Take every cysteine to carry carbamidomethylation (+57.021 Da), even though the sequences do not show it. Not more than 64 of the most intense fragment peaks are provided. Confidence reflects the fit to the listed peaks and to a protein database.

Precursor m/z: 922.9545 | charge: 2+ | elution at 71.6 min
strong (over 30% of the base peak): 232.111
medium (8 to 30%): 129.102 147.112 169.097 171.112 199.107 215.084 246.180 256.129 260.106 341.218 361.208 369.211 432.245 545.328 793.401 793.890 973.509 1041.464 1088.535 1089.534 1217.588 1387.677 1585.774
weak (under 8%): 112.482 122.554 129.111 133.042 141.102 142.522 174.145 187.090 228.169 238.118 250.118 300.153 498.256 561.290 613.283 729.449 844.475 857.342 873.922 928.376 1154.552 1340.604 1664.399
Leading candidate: CVPTGIEDEDALIADVK (confidence 0.99)
Theoretical neutral mass: 1843.8873 Da
Error: +3.8 ppm
Intensity explained: 73%
Organism: Homo sapiens
Residues the ladder does not order: C1-V2, P3-T4, G5-I6, A11-L12
What each peak is: {"129.10": "y1-H2O", "133.04": "a1", "147.11": "y1", "171.11": "int. GI", "199.11": "int. PT", "228.17": "y2-H2O", "232.11": "a2", "238.12": "int. PTG-H2O", "246.18": "y2", "256.13": "int. PTG", "260.11": "b2", "300.15": "int. GIE", "361.21": "y3", "369.21": "int. PTGI", "432.25": "y4", "498.26": "int. PTGIE", "545.33": "y5", "613.28": "int. PTGIED", "729.45": "y7", "793.40": "y15++", "844.48": "y8", "973.51": "y9", "1088.54": "y10", "1089.53": "y10 isotope", "1217.59": "y11", "1387.68": "y13"}

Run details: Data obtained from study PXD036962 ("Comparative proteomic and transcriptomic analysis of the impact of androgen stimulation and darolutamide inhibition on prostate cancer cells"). Organism of origin: Homo sapiens. The sample: strain: VCaP; material: prostate cancer cell line. The proteins had been digested by trypsin. Which instrument and fragmentation? Q Exactive Plus and HCD.